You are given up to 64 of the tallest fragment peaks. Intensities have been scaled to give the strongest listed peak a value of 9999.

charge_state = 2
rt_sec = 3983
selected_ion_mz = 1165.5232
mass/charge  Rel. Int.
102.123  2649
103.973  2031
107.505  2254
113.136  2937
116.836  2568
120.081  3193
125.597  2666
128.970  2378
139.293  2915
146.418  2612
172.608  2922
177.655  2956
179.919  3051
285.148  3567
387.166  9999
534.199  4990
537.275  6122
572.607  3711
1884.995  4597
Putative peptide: [Gln->pyro-Glu]-QQFM[Oxidation]QVVEAEVFEGGDAGFSR (prob. 0.60); or something unlisted (prob. 0.40)
Measured neutral mass: 2329.032 Da
Fragment annotation:
b(3): 387.166
y(5): 537.275
b(4): 534.199
immonium F: 120.081

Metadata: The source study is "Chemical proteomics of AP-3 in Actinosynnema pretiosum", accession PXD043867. The sample is from Actinosynnema pretiosum. Experimental condition: strain: ATCC 31280; material: mycelium cell lysate; genotype: wild type; extract: photoaffinity probe pull-down, streptavidin enrichment; tmt mix: dead-YNE control probe (126) and QG-YNE AP-3 probe (127). Enzymatic digestion was performed using trypsin. Instrument: Orbitrap Fusion Lumos (fragmentation by HCD).